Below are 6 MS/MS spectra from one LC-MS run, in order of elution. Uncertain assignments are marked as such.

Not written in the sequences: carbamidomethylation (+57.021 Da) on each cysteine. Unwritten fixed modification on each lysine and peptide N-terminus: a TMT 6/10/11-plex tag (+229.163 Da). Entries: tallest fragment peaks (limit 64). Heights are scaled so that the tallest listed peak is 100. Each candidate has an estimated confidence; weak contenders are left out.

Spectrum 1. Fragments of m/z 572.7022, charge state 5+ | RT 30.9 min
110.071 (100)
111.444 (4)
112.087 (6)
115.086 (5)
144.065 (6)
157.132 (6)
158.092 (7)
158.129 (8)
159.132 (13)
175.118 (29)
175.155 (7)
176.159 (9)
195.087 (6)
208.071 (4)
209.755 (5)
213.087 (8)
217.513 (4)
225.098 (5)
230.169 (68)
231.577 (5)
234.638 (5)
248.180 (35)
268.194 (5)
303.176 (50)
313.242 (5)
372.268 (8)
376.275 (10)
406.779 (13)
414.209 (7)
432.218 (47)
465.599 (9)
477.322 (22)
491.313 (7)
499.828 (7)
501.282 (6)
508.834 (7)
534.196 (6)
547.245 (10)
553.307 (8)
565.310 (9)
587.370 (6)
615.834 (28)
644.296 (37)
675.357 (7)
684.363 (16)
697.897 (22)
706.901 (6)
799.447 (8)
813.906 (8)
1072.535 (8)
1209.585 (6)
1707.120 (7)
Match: KRSVSHGS(+79.97)N(+0.98)HTQKPDEQR
Probability: 50%
Other candidates: KRS(+79.97)VSHGSNHTQKPDEQR isolated at M+1 40%
Source protein: Protein PRRC2C (PRRC2C, Q9Y520)
Position in protein: 922-939
Fragment matches (top candidate):
110.071 (100) immonium H
111.444 (4) unknown
112.087 (6) immonium R-NH3
115.086 (5) unknown
144.065 (6) unknown
157.132 (6) unknown
158.092 (7) y1-NH3
158.129 (8) unknown
159.132 (13) unknown
175.118 (29) y1
175.155 (7) unknown
176.159 (9) unknown
195.087 (6) int(HG)
208.071 (4) unknown
209.755 (5) unknown
213.087 (8) int(PD)
217.513 (4) unknown
225.098 (5) int(SH)
230.169 (68) whole tag
231.577 (5) unknown
234.638 (5) unknown
248.180 (35) unknown
268.194 (5) unknown
303.176 (50) y2
313.242 (5) unknown
372.268 (8) b2(2+)
376.275 (10) unknown
406.779 (13) b3-H2O(2+)
414.209 (7) y3-H2O
432.218 (47) y3
465.599 (9) unknown
477.322 (22) unknown
491.313 (7) unknown
499.828 (7) b5-H2O(2+)
501.282 (6) y6(2+)
508.834 (7) b5(2+)
534.196 (6) unknown
547.245 (10) y4
553.307 (8) unknown
565.310 (9) y7(2+)
587.370 (6) int(TQK)
615.834 (28) y8(2+)
644.296 (37) y5
675.357 (7) y9-H2O(2+)
684.363 (16) y9(2+)
697.897 (22) b9-H3PO4(2+)
706.901 (6) unknown
799.447 (8) unknown
813.906 (8) unknown
1072.535 (8) unknown
1209.585 (6) unknown
1707.120 (7) unknown

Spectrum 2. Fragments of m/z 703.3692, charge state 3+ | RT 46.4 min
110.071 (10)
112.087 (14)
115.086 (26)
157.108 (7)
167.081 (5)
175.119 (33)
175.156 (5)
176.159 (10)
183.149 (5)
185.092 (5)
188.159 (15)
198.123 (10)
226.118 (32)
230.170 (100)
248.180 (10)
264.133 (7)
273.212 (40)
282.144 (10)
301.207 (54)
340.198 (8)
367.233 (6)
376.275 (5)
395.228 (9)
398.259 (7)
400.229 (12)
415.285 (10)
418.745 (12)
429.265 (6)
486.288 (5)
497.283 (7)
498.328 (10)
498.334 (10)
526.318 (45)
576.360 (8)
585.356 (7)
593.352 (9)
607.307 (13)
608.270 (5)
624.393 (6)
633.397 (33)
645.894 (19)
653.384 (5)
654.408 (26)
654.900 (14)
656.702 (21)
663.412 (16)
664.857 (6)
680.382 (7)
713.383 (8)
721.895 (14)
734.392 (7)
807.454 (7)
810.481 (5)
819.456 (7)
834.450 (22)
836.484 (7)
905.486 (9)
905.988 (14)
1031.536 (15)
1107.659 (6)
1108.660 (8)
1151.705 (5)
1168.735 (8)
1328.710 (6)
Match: APQPPSLPDRS(+79.97)PRPQR
Probability: 80%
Fragment matches:
110.071 (10) unknown
112.087 (14) immonium R-NH3
115.086 (26) unknown
157.108 (7) y1-H2O
167.081 (5) unknown
175.119 (33) y1
175.156 (5) unknown
176.159 (10) unknown
183.149 (5) unknown
185.092 (5) unknown
188.159 (15) unknown
198.123 (10) unknown
226.118 (32) unknown
230.170 (100) whole tag
248.180 (10) unknown
264.133 (7) int(PPS-H2O)
273.212 (40) a1
282.144 (10) int(PPS)
301.207 (54) b1
340.198 (8) unknown
367.233 (6) unknown
376.275 (5) unknown
395.228 (9) int(PPSL)
398.259 (7) b2
400.229 (12) y3
415.285 (10) unknown
418.745 (12) unknown
429.265 (6) unknown
486.288 (5) unknown
497.283 (7) unknown
498.328 (10) a3
498.334 (10) unknown
526.318 (45) b3
576.360 (8) unknown
585.356 (7) unknown
593.352 (9) unknown
607.307 (13) int(PPSLPD)
608.270 (5) unknown
624.393 (6) unknown
633.397 (33) unknown
645.894 (19) unknown
653.384 (5) y5
654.408 (26) unknown
654.900 (14) unknown
656.702 (21) unknown
663.412 (16) unknown
664.857 (6) unknown
680.382 (7) unknown
713.383 (8) unknown
721.895 (14) unknown
734.392 (7) unknown
807.454 (7) b6
810.481 (5) unknown
819.456 (7) unknown
834.450 (22) unknown
836.484 (7) unknown
905.486 (9) unknown
905.988 (14) unknown
1031.536 (15) unknown
1107.659 (6) unknown
1108.660 (8) unknown
1151.705 (5) unknown
1168.735 (8) unknown
1328.710 (6) unknown

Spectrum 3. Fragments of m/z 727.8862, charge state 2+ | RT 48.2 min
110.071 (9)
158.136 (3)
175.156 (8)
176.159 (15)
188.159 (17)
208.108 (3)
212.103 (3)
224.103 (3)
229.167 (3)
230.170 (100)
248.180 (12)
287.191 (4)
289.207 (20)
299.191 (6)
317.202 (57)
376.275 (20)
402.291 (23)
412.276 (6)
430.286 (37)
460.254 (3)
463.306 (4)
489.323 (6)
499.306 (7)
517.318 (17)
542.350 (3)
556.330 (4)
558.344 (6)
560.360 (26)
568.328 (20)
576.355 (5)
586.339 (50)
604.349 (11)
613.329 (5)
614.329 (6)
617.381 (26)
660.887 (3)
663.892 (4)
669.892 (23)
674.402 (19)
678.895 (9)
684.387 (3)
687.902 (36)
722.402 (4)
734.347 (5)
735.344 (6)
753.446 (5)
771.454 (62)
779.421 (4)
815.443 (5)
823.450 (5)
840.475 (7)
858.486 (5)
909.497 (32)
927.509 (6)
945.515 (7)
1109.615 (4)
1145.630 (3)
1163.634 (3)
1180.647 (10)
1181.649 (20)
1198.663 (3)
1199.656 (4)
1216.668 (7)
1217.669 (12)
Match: SLSS(+79.97)PGGPSK
Probability: 95%
Bond coverage: 9 of 9
Source protein: Tether containing UBX domain for GLUT4 (ASPSCR1, Q9BZE9)
Position in protein: 272-281
Fragment matches:
110.071 (9) unknown
158.136 (3) unknown
175.156 (8) unknown
176.159 (15) unknown
188.159 (17) unknown
208.108 (3) unknown
212.103 (3) int(PGG)
224.103 (3) unknown
229.167 (3) unknown
230.170 (100) whole tag
248.180 (12) unknown
287.191 (4) unknown
289.207 (20) a1
299.191 (6) unknown
317.202 (57) b1
376.275 (20) y1
402.291 (23) a2
412.276 (6) b2-H2O
430.286 (37) b2
460.254 (3) unknown
463.306 (4) y2
489.323 (6) a3
499.306 (7) b3-H2O
517.318 (17) b3
542.350 (3) y3-H2O
556.330 (4) unknown
558.344 (6) unknown
560.360 (26) y3
568.328 (20) unknown
576.355 (5) unknown
586.339 (50) b4-H3PO4
604.349 (11) unknown
613.329 (5) unknown
614.329 (6) unknown
617.381 (26) y4
660.887 (3) unknown
663.892 (4) unknown
669.892 (23) unknown
674.402 (19) y5
678.895 (9) p-H3PO4(2+)
684.387 (3) unknown
687.902 (36) unknown
722.402 (4) unknown
734.347 (5) unknown
735.344 (6) unknown
753.446 (5) y6-H2O
771.454 (62) y6
779.421 (4) unknown
815.443 (5) unknown
823.450 (5) unknown
840.475 (7) y7-H3PO4
858.486 (5) unknown
909.497 (32) unknown
927.509 (6) y8-H3PO4
945.515 (7) unknown
1109.615 (4) unknown
1145.630 (3) unknown
1163.634 (3) unknown
1180.647 (10) unknown
1181.649 (20) unknown
1198.663 (3) unknown
1199.656 (4) unknown
1216.668 (7) unknown
1217.669 (12) unknown

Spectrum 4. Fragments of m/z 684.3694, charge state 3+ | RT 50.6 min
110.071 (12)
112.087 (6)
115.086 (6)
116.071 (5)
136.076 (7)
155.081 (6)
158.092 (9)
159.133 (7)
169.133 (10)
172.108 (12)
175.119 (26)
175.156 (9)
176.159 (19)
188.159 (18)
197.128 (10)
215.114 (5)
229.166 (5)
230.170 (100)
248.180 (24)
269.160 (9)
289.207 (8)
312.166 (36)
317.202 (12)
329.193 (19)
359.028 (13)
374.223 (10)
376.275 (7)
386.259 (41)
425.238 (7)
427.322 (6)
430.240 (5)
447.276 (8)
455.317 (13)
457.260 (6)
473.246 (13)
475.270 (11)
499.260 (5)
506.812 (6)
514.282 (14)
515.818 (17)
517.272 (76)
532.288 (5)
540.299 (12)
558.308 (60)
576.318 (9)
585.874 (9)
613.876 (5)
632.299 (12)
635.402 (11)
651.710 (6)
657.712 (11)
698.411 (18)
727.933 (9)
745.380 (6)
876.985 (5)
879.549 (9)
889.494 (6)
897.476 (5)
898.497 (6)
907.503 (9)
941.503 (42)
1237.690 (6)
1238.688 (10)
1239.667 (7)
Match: SGTTPKPVIN(+0.98)S(+79.97)TPGR
Probability: 75%
Other candidates: SGTTPKPVINS(+79.97)TPGR isolated at M+1 10%
The 1 Da shift has two readings: isotope or deamidation.
Source protein: Cell division cycle 5-like protein (CDC5L, Q99459)
Position in protein: 427-441
Fragment matches (top candidate):
110.071 (12) unknown
112.087 (6) immonium R-NH3
115.086 (6) unknown
116.071 (5) unknown
136.076 (7) unknown
155.081 (6) unknown
158.092 (9) y1-NH3
159.133 (7) unknown
169.133 (10) unknown
172.108 (12) unknown
175.119 (26) y1
175.156 (9) unknown
176.159 (19) unknown
188.159 (18) unknown
197.128 (10) unknown
215.114 (5) y2-NH3
229.166 (5) unknown
230.170 (100) whole tag
248.180 (24) unknown
269.160 (9) unknown
289.207 (8) a1
312.166 (36) y3-NH3
317.202 (12) b1
329.193 (19) y3
359.028 (13) unknown
374.223 (10) b2
376.275 (7) unknown
386.259 (41) unknown
425.238 (7) int(PVIN(+0.98))
427.322 (6) unknown
430.240 (5) y4
447.276 (8) a3
455.317 (13) unknown
457.260 (6) b3-H2O
473.246 (13) unknown
475.270 (11) b3
499.260 (5) y5-H3PO4
506.812 (6) b6-H2O(2+)
514.282 (14) unknown
515.818 (17) b6(2+)
517.272 (76) unknown
532.288 (5) unknown
540.299 (12) unknown
558.308 (60) b4-H2O
576.318 (9) b4
585.874 (9) unknown
613.876 (5) b8(2+)
632.299 (12) unknown
635.402 (11) unknown
651.710 (6) p-H3PO4(3+)
657.712 (11) unknown
698.411 (18) unknown
727.933 (9) b10(2+)
745.380 (6) unknown
876.985 (5) unknown
879.549 (9) int(PKPVIN(+0.98))
889.494 (6) unknown
897.476 (5) unknown
898.497 (6) unknown
907.503 (9) unknown
941.503 (42) unknown
1237.690 (6) unknown
1238.688 (10) unknown
1239.667 (7) unknown

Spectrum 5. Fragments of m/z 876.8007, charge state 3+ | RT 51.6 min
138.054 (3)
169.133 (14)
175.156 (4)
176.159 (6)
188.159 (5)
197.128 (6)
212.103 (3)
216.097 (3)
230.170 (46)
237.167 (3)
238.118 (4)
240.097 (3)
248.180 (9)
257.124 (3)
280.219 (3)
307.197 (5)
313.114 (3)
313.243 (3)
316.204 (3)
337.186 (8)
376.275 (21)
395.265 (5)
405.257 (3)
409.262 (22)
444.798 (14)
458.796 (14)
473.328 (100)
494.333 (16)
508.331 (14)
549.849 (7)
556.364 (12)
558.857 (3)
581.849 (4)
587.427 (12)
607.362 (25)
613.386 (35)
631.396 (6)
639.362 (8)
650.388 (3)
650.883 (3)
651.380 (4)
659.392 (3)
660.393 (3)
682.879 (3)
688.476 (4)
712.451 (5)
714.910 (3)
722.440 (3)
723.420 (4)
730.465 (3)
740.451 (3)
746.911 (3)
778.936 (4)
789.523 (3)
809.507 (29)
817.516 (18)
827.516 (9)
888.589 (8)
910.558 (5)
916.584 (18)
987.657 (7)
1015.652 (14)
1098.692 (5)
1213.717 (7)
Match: KTEVVM(+15.99)NSQQTPVGT(+79.97)PK isolated at M+1
Probability: 65%
Other candidates: KTEVVM(+15.99)NSQQT(+79.97)PVGTPK isolated at M+1 20%; KTEVVM(+15.99)N(+0.98)S(+79.97)QQTPVGTPK 10%
Source protein: Paralemmin-1 (PALM, O75781)
Position in protein: 131-147
Fragment matches (top candidate):
138.054 (3) unknown
169.133 (14) int(PV-CO)
175.156 (4) unknown
176.159 (6) unknown
188.159 (5) unknown
197.128 (6) int(PV)
212.103 (3) unknown
216.097 (3) int(SQ)
230.170 (46) whole tag
237.167 (3) y2(2+)
238.118 (4) unknown
240.097 (3) unknown
248.180 (9) unknown
257.124 (3) int(QQ)
280.219 (3) unknown
307.197 (5) y4-H3PO4(2+)
313.114 (3) unknown
313.243 (3) unknown
316.204 (3) unknown
337.186 (8) unknown
376.275 (21) y1
395.265 (5) unknown
405.257 (3) y6-H3PO4(2+)
409.262 (22) b3(2+)
444.798 (14) unknown
458.796 (14) b4(2+)
473.328 (100) y2
494.333 (16) unknown
508.331 (14) b5(2+)
549.849 (7) unknown
556.364 (12) y3-H3PO4
558.857 (3) unknown
581.849 (4) b6(2+)
587.427 (12) b1
607.362 (25) unknown
613.386 (35) y4-H3PO4
631.396 (6) unknown
639.362 (8) unknown
650.388 (3) unknown
650.883 (3) unknown
651.380 (4) unknown
659.392 (3) unknown
660.393 (3) unknown
682.879 (3) unknown
688.476 (4) b2
712.451 (5) y5-H3PO4
714.910 (3) unknown
722.440 (3) unknown
723.420 (4) unknown
730.465 (3) unknown
740.451 (3) unknown
746.911 (3) unknown
778.936 (4) unknown
789.523 (3) a3
809.507 (29) y6-H3PO4
817.516 (18) b3
827.516 (9) unknown
888.589 (8) a4
910.558 (5) y7-H3PO4
916.584 (18) b4
987.657 (7) a5
1015.652 (14) b5
1098.692 (5) b6-CH4SO
1213.717 (7) unknown

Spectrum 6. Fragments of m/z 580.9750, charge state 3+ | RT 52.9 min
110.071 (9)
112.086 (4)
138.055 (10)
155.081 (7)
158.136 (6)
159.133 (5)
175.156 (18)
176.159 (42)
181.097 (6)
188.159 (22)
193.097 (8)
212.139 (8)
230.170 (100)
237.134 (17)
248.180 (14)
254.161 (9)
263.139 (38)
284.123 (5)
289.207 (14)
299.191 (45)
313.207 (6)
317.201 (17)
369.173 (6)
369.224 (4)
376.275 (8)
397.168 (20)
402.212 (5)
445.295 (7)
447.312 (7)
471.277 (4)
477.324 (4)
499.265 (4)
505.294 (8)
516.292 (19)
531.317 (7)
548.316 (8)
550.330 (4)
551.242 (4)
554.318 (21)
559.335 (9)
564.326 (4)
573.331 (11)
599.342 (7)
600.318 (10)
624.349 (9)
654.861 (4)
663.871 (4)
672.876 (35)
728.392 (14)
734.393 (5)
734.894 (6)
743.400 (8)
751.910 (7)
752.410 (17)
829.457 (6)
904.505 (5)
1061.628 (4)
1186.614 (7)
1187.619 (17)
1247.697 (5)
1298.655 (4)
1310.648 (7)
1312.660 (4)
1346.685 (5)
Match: S(+79.97)PGETSKPRPF
Probability: 99%
Bond coverage: 6 of 10
Source protein: NSFL1 cofactor p47 (NSFL1C, Q9UNZ2)
Position in protein: 140-150
Fragment matches:
110.071 (9) unknown
112.086 (4) immonium R-NH3
138.055 (10) unknown
155.081 (7) unknown
158.136 (6) unknown
159.133 (5) unknown
175.156 (18) unknown
176.159 (42) unknown
181.097 (6) unknown
188.159 (22) unknown
193.097 (8) unknown
212.139 (8) unknown
230.170 (100) whole tag
237.134 (17) unknown
248.180 (14) unknown
254.161 (9) unknown
263.139 (38) y2
284.123 (5) int(PGE)
289.207 (14) unknown
299.191 (45) unknown
313.207 (6) unknown
317.201 (17) unknown
369.173 (6) a1
369.224 (4) unknown
376.275 (8) unknown
397.168 (20) b1
402.212 (5) y3-NH3
445.295 (7) unknown
447.312 (7) unknown
471.277 (4) unknown
477.324 (4) unknown
499.265 (4) y4-NH3
505.294 (8) unknown
516.292 (19) y4
531.317 (7) y7(2+)
548.316 (8) p-H3PO4(3+)
550.330 (4) unknown
551.242 (4) b3
554.318 (21) unknown
559.335 (9) unknown
564.326 (4) b7-H3PO4(2+)
573.331 (11) unknown
599.342 (7) unknown
600.318 (10) unknown
624.349 (9) y9(2+)
654.861 (4) unknown
663.871 (4) y10-H2O(2+)
672.876 (35) y10(2+)
728.392 (14) unknown
734.393 (5) unknown
734.894 (6) unknown
743.400 (8) unknown
751.910 (7) unknown
752.410 (17) unknown
829.457 (6) int(PGETSK)
904.505 (5) unknown
1061.628 (4) y7
1186.614 (7) unknown
1187.619 (17) unknown
1247.697 (5) y9
1298.655 (4) unknown
1310.648 (7) unknown
1312.660 (4) unknown
1346.685 (5) unknown

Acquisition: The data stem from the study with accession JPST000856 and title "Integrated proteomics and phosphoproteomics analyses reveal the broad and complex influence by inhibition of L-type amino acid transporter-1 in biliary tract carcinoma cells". The sample analysed here came from Homo sapiens. Experimental condition: strain: KKU-100; material: biliary tract cancer cells; extract: IMAC phosphopeptide enrichment. The protease here was trypsin. What were the spectra measured on? Q Exactive.